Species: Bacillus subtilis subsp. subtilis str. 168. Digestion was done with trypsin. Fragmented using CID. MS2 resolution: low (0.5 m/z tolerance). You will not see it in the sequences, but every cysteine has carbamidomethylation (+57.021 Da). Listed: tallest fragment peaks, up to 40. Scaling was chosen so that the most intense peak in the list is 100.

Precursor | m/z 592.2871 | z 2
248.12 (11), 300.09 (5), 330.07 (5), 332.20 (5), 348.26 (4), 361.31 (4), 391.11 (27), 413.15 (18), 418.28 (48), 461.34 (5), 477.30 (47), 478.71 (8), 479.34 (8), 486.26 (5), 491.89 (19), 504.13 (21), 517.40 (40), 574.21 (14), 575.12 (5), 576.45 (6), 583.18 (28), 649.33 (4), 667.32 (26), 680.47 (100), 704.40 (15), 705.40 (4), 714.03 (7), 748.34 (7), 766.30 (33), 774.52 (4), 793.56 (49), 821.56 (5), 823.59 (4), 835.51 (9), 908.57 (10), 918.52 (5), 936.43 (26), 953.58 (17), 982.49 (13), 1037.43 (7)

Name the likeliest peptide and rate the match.
DDCLYVGITK [confident]

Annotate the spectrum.
680.47 = y6 | 793.56 = y7 | 418.28 = y4 | 477.30 = y8²⁺ | 517.40 = y5 | 766.30 = b6 | 583.18 = precursor-H2O²⁺ | 391.11 = b3 | 936.43 = b8 | 667.32 = b5 | 504.13 = b4 | 953.58 = y8 | 248.12 = y2 | 748.34 = b6-H2O | 1037.43 = b9 | 918.52 = b8-H2O | 486.26 = b4-H2O | 361.31 = y3 | 649.33 = b5-H2O

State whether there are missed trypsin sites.
Zero missed sites.

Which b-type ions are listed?
b3, b4, b5, b6, b8 and b9.

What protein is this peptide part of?
NAD kinase 2 (nadK2, O34934), residues 66 to 75.